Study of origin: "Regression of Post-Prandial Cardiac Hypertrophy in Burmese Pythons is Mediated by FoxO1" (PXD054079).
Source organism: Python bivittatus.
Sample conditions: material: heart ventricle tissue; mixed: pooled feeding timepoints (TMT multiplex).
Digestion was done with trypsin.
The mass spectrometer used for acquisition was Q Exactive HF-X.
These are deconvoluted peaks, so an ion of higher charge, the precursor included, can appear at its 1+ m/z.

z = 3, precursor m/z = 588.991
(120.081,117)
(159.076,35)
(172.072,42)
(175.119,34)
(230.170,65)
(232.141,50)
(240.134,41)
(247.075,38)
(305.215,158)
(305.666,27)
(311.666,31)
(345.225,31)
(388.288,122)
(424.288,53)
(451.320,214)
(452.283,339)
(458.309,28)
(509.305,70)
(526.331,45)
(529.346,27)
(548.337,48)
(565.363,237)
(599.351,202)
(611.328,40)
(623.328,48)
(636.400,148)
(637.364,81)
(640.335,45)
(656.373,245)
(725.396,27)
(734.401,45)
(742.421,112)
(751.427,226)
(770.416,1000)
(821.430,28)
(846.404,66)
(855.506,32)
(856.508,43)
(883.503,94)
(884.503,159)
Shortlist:
1. [TMTpro]-FFGNLMDANK[TMTpro], 0.99
Modifications: a TMTpro tag on the N-terminus and a TMTpro tag on K10
Intensity explained: 75%
Bond coverage: 9 of 9
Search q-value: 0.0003
Protein: Phosphoglucomutase-1 (PGM1, A0A9F2PLB6)
Neutral mass: 1763.951 Da
Order not shown by the fragments: none
Peak annotations: 120.081 is imm F; 172.072 is GN internal; 247.075 is MD internal; 305.215 is intact tag; 424.288 is a_1; 451.320 is y_1; 452.283 is b_1; 548.337 is y_2-NH3; 565.363 is y_2; 599.351 is b_2; 636.400 is y_3; 656.373 is b_3; 734.401 is y_4-NH3; 742.421 is a_4; 751.427 is y_4; 770.416 is b_4; 855.506 is a_5; 883.503 is b_5